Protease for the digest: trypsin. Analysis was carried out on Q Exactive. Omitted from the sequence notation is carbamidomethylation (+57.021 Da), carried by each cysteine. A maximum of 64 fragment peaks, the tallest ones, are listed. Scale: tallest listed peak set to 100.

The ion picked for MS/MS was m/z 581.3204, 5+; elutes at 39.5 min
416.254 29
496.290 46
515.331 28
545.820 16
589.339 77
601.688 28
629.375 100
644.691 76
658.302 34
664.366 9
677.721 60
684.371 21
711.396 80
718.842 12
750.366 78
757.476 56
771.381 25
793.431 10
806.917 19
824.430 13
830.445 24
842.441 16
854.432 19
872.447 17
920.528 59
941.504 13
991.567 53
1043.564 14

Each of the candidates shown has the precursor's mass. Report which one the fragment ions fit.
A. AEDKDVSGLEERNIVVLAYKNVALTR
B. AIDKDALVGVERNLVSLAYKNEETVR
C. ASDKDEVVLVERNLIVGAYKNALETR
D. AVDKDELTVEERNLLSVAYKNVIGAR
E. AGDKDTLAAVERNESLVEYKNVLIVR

Best fit: D
b and y ions matched: 1 for A, 0 for B, 1 for C, 19 for D and 0 for E.

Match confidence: 0.99
Peak annotations: y(4) at 416.254 | y(5) at 515.331 | y(6) at 629.375 | y(7) at 757.476 | y(8) at 920.528 | y(9) at 991.567 | y(9)²⁺ at 496.290 | y(10)²⁺ at 545.820 | y(11)²⁺ at 589.339 | y(16)³⁺ at 601.688 | y(17)³⁺ at 644.691 | y(18)³⁺ at 677.721 | y(19)³⁺ at 711.396 | y(22)³⁺ at 830.445 | b(6) at 658.302 | b(7) at 771.381 | b(8) at 872.447 | b(13)²⁺ at 750.366 | b(14)²⁺ at 806.917 | b(8)-H2O at 854.432